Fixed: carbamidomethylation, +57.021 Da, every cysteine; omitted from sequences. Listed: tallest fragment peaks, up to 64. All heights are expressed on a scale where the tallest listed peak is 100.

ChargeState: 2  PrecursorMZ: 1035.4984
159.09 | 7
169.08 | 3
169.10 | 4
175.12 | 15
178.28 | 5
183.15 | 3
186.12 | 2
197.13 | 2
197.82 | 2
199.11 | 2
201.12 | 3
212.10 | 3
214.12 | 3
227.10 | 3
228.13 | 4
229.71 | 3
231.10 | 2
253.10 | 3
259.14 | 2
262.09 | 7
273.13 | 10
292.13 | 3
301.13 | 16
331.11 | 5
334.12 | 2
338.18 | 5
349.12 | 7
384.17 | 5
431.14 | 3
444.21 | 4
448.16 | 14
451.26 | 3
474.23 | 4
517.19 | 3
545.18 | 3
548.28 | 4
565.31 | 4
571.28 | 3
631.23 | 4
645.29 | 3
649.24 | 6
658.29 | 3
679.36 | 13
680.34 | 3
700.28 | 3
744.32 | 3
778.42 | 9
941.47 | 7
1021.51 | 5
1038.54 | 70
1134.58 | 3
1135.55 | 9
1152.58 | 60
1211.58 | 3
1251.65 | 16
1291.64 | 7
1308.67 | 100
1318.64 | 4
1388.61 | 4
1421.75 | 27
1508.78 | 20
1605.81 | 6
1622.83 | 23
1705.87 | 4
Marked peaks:
mz,ion
175.12,y1
338.18,y2
451.26,y3
565.31,y4
679.36,y5
778.42,y6
941.47,y7
1038.54,y8
1152.58,y9
1251.65,y10
1308.67,y11
1421.75,y12
1508.78,y13
1622.83,y14
301.13,b2
448.16,b3
649.24,b5
548.28,y4-NH3
1021.51,y8-NH3
1135.55,y9-NH3
1291.64,y11-NH3
1605.81,y14-NH3
1705.87,y15-CH4SO
384.17,b3-CH4SO
545.18,b4-NH3
631.23,b5-H2O
273.13,a2
186.12,internal VN-CO
201.12,internal SI
212.10,internal NP
214.12,internal VN
228.13,internal NL
262.09,internal M(+15.99)N
331.11,internal M(+15.99)NS-H2O
334.12,internal WM(+15.99)
349.12,internal M(+15.99)NS
474.23,internal VNPY
159.09,Imm-W
Candidate peptides:
  NWM(+15.99)NSIGVNPYVNNLYR (confidence 99%)
Modifications: oxidation on M3 | Calculated monoisotopic mass: 2068.9789 Da | Precursor mass error: +1.6 ppm | Bond coverage: 15 of 16 | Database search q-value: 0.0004 | Observed mass: 2068.982 Da

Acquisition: Sample details: organism: Meandrina meandrites; material: coral nubbin (tissue with skeleton). The proteins underwent trypsin digestion. The peptides were measured on Orbitrap Fusion Lumos.